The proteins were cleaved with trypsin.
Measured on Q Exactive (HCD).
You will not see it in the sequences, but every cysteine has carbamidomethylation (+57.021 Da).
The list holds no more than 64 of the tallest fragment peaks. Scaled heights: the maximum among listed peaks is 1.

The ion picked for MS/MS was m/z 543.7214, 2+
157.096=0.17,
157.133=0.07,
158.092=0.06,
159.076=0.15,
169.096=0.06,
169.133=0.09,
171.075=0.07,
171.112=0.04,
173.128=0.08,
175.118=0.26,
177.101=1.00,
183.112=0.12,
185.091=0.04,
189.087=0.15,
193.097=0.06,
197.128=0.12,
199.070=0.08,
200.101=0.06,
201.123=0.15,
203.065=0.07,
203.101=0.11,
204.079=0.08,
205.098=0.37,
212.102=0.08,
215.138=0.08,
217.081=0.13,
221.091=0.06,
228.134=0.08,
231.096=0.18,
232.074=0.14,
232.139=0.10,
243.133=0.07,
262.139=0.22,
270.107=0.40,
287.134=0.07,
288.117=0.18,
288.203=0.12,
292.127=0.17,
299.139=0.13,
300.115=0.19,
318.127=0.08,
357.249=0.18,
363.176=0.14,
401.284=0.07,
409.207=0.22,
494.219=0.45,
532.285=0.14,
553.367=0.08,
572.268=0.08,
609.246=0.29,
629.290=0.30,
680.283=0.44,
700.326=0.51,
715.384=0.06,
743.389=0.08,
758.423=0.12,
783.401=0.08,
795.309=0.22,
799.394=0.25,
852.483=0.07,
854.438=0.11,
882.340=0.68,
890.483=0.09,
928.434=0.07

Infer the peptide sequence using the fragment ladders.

The precursor ion (m/z 543.7214, charge 2+) has a neutral mass of 1085.428 Da.

y series, reading in from the C-terminus, initial value water plus a proton (19.018):
y1 175.118: +156.100 = R
y2 232.139: +57.021 = G
y3 363.176: +131.037 = M
y4 494.219: +131.043 = M
y5 609.246: +115.027 = D
y6 680.283: +71.037 = A
y7 795.309: +115.026 = D
y8 882.340: +87.031 = S
Going from the last y ion to the whole peptide (MH+): 204.10 = possibly F + G

In the b series, reading runs from the N-terminus and begins at a proton (1.007):
b2 205.098: +204.091 = possibly F + G
b3 292.127: +87.029 = S

Result: <204.091>SDADMMGR, incomplete where a mass is shown.

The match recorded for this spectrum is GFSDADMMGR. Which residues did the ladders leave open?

The gap of 204.091 is GF, calculated 204.090.
Total: 1085.427 Da calculated, 1085.428 Da from the precursor.

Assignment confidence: high, 99%
Fragment assignments: 177.101 a2 | 882.340 y8 | 494.219 y4 | 680.283 y6 | 205.098 b2 | 609.246 y5 | 175.118 y1 | 795.309 y7 | 292.127 b3 | 363.176 y3 | 232.139 y2 | 158.092 y1-NH3